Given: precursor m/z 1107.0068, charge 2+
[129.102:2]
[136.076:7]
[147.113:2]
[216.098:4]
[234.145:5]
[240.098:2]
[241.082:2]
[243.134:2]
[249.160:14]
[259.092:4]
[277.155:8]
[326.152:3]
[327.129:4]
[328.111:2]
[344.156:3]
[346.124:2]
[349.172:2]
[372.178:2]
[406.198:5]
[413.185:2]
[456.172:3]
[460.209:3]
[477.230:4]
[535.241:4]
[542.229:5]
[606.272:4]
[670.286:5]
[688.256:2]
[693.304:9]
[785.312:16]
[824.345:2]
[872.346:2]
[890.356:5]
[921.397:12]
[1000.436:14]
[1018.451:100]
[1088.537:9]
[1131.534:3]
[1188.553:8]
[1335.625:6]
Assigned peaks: 147.113: y1; 234.145: y2; 349.172: y3; 477.230: y4; 606.272: y5; 693.304: y6; 824.345: y7; 921.397: y8; 1018.451: y9; 1131.534: y10; 1188.553: y11; 1335.625: y12; 277.155: b2; 406.198: b3; 535.241: b4; 129.102: y1-H2O; 460.209: y4-NH3; 1000.436: y9-H2O; 249.160: a2; 216.098: int(SQ); 241.082: int(EE-H2O); 243.134: int(IE); 259.092: int(EE); 326.152: int(PPM); 328.111: int(EES-H2O); 344.156: int(SQQ); 346.124: int(EES); 372.178: int(IEE); 413.185: int(PPMS); 542.229: int(PPMSE); 670.286: int(PPMSEQ); 688.256: int(PMSEQD); 136.076: Y immonium
Assignment: YIEESQQFGLPPMSEQDSK
Certainty: near certain
Mods: none; Chemical formula: C96H145N23O35S; Mass error: -0.2 ppm; Cleavages seen: 15 of 18; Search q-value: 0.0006; Measured neutral mass: 2211.999 Da; Residues whose order the peaks leave open: Y1-I2, S5-Q7

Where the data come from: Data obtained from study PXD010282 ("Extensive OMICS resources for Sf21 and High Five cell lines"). Species listed for the study: Spodoptera frugiperda and Trichoplusia ni. Sample details: strain: Sf21; material: cells; extract: tryptic peptides, high pH reversed-phase prefractionated; method: MaxQuant Andromeda peak list, HCD FTMS. Digested with trypsin. Peaks come from MaxQuant's processed lists, in which most multiply charged fragments are given as 1+.